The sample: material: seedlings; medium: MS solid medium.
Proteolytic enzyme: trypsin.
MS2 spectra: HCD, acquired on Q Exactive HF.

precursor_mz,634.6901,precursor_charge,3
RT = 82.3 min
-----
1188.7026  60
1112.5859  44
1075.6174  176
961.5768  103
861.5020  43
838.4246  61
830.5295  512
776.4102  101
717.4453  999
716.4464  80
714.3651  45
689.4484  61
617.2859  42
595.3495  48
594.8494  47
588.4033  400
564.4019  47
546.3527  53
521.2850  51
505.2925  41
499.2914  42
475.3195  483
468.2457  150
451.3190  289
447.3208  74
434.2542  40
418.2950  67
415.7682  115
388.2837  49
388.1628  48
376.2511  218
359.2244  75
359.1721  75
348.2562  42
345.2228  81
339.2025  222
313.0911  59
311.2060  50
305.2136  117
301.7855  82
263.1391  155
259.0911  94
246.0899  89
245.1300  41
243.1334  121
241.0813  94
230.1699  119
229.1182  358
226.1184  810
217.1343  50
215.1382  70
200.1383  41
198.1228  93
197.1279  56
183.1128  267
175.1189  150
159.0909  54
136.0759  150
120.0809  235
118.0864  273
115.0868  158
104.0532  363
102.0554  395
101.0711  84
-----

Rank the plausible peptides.
1. [+304.2071]-AVLELMNLPQIEEV - secure

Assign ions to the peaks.
101.07: imm. Q, 102.06: imm. E, 104.05: imm. M, 118.09: y_1, 198.12: internal PQ-CO, 215.14: internal LE-CO, 226.12: internal PQ, 229.12: y_2-H2O, 241.08: internal EE-H2O, 243.13: internal LE, 245.13: internal LM, 246.09: internal MN, 259.09: internal EE, 305.21: intact tag, 339.20: internal LPQ, 348.26: a_1, 359.17: internal LMN, 376.25: b_1, 447.32: a_2, 468.25: internal PQIE, 475.32: b_2, 588.40: b_3, 689.45: a_4, 714.37: y_6, 717.45: b_4, 830.53: b_5, 961.58: b_6, 1075.62: b_7, 1188.70: b_8

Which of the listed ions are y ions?
y1 and y6.

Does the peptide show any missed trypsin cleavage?
It has none.

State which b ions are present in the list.
b1, b2, b3, b4, b5, b6, b7 and b8.

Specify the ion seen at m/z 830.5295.
m/z 830.5295 is assigned as b_5, that is, the first 5 residues (AVLEL), charge 1+.